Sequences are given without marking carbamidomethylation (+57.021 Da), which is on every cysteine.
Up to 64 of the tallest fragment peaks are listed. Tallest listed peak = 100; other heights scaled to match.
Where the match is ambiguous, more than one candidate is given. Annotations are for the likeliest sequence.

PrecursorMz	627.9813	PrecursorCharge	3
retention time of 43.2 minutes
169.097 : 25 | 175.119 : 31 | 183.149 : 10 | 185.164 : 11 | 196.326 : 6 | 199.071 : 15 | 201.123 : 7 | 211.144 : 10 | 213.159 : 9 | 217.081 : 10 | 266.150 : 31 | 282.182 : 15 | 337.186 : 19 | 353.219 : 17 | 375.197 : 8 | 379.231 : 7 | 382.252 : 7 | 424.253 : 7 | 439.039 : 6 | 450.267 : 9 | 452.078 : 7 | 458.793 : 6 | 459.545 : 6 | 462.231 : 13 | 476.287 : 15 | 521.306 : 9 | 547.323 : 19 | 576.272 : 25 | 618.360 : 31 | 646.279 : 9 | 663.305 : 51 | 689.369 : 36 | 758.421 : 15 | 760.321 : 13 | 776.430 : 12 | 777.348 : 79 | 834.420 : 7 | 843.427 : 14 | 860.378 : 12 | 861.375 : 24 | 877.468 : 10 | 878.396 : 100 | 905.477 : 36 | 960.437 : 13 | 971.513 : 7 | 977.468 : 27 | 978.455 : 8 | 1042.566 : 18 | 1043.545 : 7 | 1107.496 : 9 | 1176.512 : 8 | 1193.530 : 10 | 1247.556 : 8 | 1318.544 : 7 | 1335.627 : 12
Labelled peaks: 175.119 (y1 +R), 375.197 (y3 +AE), 462.231 (y4 +S), 576.272 (y5 +N), 663.305 (y6 +S), 777.348 (y7 +N), 878.396 (y8 +T), 977.468 (y9 +V), 1193.530 (y11 +SE), 169.097 (b2 +AP), 266.150 (b3 +P), 337.186 (b4 +A), 547.323 (b6 +PL), 618.360 (b7 +A), 776.430 (b9 +AS), 905.477 (b10 +E), 646.279 (y6-NH3), 760.321 (y7-NH3), 860.378 (y8-H2O), 861.375 (y8-NH3), 960.437 (y9-NH3), 1176.512 (y11-NH3), 1247.556 (y12-NH3), 758.421 (b9-H2O), 183.149 (int. PL-CO), 199.071 (int. SE-H2O), 201.123 (int. VT), 211.144 (int. PL), 217.081 (int. SE), 282.182 (int. APL), 353.219 (int. APLA), 379.231 (int. PAPL), 476.287 (int. PPAPL), 521.306 (int. PAPLAA)
Proposed peptides: {"APPAPLAASEVTNSNSAER": "98%"}
Modified residues: none; Chemical formula: C78H128N24O30; Theoretical neutral mass: 1880.9228 Da; Mass error: -0.4 ppm; Cleavages seen: 15 of 18; Protein: Inner nuclear membrane protein Man1 (LEMD3, Q9Y2U8); Protein positions: 172-190; Protein's organism: Homo sapiens; Observed mass: 1880.922 Da

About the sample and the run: The sample analysed here came from Homo sapiens. Digestion protease: trypsin. The peptide ions were fragmented by HCD; the mass spectrometer was Orbitrap Fusion Lumos.